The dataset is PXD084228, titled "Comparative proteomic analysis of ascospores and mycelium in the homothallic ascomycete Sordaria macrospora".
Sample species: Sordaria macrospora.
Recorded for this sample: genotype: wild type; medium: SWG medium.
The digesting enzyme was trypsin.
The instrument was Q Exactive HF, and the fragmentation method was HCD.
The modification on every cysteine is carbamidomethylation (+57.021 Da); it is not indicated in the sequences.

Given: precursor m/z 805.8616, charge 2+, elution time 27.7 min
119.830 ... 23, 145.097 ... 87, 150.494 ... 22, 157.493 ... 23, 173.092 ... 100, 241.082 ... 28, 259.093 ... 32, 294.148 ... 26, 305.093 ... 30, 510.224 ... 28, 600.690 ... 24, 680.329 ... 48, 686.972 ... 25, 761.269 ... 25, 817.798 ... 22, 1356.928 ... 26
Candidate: TAEEEEELGLTDM(+15.99)K [probable, 90%]
Elemental formula: C65H107N15O30S | Calculated monoisotopic mass: 1609.7029 Da | Precursor error: +3.6 ppm | Matched intensity: 61% | Protein match: Zinc finger ZPR1-type domain-containing protein (SMACR_06257, A0A8S8ZHM8) | Protein positions: 514-527 | Order not fixed by the main ion series: T1-A2, E3-L8, G9-L10, T11-D12, M13-K14
Fragment matches: 145.097 is a2, 173.092 is b2, 241.082 is EE-18 internal, 259.093 is EE internal, 294.148 is y2, 510.224 is y4, 680.329 is y6